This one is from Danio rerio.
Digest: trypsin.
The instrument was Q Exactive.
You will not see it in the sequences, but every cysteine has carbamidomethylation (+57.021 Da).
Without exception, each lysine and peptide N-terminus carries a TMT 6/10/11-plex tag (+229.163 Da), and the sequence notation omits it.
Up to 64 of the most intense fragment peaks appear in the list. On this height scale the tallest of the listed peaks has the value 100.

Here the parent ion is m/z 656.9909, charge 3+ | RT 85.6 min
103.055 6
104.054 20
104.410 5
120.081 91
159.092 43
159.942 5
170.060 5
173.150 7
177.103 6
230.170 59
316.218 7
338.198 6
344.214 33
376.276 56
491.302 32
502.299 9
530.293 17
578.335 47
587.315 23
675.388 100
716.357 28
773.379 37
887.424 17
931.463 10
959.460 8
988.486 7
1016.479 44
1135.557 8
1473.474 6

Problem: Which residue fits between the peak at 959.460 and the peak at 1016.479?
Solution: Gap of 57.019 observed, consistent with residue mass 57.021 for glycine (G).

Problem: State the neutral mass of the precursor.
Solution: Result 1967.951 Da; calc: (m/z − 1.00728) × 3.

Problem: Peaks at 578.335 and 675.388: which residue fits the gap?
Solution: The interval measures 97.053 and matches proline (P), residue mass 97.053.

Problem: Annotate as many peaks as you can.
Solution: 376.276 y1 +K, 491.302 y2 +D, 578.335 y3 +S, 675.388 y4 +P, 338.198 y4 2+, 344.214 b1 +N, 530.293 b2 +W, 587.315 b3 +G, 716.357 b4 +E, 773.379 b5 +G, 959.460 b6 +W, 1016.479 b7 +G, 316.218 a1, 502.299 a2, 931.463 a6, 988.486 a7, 104.054 immonium M, 120.081 immonium F, 159.092 immonium W, 230.170 whole tag

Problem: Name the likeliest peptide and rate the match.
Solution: NWGEGWGFMPSDK
Assignment confidence: 0.99

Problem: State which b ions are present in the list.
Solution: b1, b2, b3, b4, b5, b6 and b7.